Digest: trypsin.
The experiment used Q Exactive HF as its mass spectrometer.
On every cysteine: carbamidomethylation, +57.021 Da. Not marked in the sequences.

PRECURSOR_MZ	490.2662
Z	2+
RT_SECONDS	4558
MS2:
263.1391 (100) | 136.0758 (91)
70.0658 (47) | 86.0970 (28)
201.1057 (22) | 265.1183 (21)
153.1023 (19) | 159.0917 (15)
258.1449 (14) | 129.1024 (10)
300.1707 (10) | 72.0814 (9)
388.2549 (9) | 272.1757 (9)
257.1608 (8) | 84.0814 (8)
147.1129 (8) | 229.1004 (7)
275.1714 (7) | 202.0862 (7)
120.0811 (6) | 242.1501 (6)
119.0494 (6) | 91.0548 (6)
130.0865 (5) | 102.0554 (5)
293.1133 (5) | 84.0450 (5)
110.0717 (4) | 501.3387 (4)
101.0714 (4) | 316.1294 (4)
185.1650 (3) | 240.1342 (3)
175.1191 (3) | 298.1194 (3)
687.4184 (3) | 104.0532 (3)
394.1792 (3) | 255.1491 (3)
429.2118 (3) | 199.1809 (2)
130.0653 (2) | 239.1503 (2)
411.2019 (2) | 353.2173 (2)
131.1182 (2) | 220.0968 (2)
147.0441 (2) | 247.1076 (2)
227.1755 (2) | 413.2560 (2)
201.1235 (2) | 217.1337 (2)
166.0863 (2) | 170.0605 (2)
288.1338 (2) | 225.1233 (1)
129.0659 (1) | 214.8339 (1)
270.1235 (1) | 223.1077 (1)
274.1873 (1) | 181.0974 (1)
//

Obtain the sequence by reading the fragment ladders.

At charge 2+, a precursor m/z of 490.2662 gives a neutral mass of 978.518 Da.

y ladder (C-terminus first), start = water + proton (19.018):
y1 147.1129: +128.0951 = K
y2 275.1714: +128.0585 = Q
y3 388.2549: +113.0835 = L/I
y4 501.3387: +113.0838 = L/I
y5 687.4184: +186.0797 = W
From the last y ion to the intact peptide (MH+): 292.11 = possibly E + Y

Combined: [292.11 Da]WLLQK. These steps give only the mass of each gap. Leu and Ile weigh the same, so both are written L.

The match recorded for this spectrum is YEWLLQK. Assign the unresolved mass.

292.11 Da is YE, whose residues add up to 292.106.
Its calculated mass is 978.517 Da, and the precursor gives 978.518.

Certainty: near certain
Peak assignments:
| m/z | ion |
|---|---|
| 84.0450 | immonium E-H2O |
| 84.0814 | immonium K-NH3 |
| 86.0970 | immonium L/I |
| 101.0714 | immonium Q |
| 102.0554 | immonium E |
| 129.1024 | y1-H2O |
| 130.0865 | y1-NH3 |
| 136.0758 | immonium Y |
| 147.1129 | y1 |
| 159.0917 | immonium W |
| 257.1608 | y2-H2O |
| 258.1449 | y2-NH3 |
| 265.1183 | a2 |
| 275.1714 | y2 |
| 293.1133 | b2 |
| 388.2549 | y3 |
| 411.2019 | internal EWL-H2O |
| 413.2560 | internal WLL |
| 429.2118 | internal EWL |
| 501.3387 | y4 |
| 687.4184 | y5 |